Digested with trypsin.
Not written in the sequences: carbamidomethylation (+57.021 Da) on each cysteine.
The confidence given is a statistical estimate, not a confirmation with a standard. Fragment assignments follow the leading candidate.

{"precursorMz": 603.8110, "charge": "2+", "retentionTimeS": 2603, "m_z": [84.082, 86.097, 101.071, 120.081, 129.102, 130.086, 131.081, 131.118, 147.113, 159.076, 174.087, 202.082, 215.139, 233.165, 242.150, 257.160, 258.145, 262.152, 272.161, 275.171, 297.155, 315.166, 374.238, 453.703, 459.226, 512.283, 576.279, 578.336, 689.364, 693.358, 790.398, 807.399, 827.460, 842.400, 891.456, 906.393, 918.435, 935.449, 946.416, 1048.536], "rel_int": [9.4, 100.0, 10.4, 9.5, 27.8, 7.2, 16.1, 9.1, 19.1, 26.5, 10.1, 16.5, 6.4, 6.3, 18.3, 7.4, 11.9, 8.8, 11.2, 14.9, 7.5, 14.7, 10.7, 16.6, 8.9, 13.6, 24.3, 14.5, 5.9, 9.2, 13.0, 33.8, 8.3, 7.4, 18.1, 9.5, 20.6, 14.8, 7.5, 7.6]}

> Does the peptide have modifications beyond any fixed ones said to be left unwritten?
Modifications to report: none.

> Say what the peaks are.
147.11 -> y1 | 275.17 -> y2 | 374.24 -> y3 | 578.34 -> y5 | 693.36 -> y6 | 807.40 -> y7 | 935.45 -> y8 | 1048.54 -> y9 | 159.08 -> b2 | 272.16 -> b3 | 129.10 -> y1-H2O | 130.09 -> y1-NH3 | 257.16 -> y2-H2O | 258.15 -> y2-NH3 | 918.44 -> y8-NH3 | 459.23 -> y8-H2O++ | 131.08 -> a2 | 242.15 -> internal-LQ | 84.08 -> K-NH3 immonium | 86.10 -> L/I immonium | 101.07 -> Q immonium | 120.08 -> F immonium

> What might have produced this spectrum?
{"SALQNDGFVQK": "99%"}

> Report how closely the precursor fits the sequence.
The calculated m/z equals 603.8093; accordingly, the error equals +2.8 ppm.

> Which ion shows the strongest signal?
Peak m/z 86.097 -> L/I immonium: the immonium ion of leucine or isoleucine.

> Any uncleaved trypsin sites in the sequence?
The peptide contains none.